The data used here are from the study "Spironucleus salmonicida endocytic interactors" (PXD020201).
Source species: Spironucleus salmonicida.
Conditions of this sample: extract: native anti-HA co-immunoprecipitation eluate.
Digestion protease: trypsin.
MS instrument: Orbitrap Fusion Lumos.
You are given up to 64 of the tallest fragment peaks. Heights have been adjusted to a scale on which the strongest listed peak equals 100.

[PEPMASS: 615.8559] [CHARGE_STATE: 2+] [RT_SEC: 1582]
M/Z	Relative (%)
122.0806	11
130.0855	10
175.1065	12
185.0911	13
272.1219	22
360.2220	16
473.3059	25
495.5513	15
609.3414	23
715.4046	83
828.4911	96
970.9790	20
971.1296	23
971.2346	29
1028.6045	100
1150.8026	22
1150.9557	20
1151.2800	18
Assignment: TTSLLNQINVK
Conf.: 0.99
Alternative assignments: n/a
Mods: none
Molecular formula: C53H95N15O18
Calculated monoisotopic mass: 1229.6980 Da
Precursor mass error: -0.6 ppm
Matched intensity: 68%
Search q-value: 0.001
Precursor neutral mass: 1229.697 Da
What each peak is:
y3	360.2220
y4	473.3059
y6	715.4046
y7	828.4911
y9	1028.6045
y1-NH3	130.0855
b2-H2O	185.0911
b3-H2O	272.1219
a2	175.1065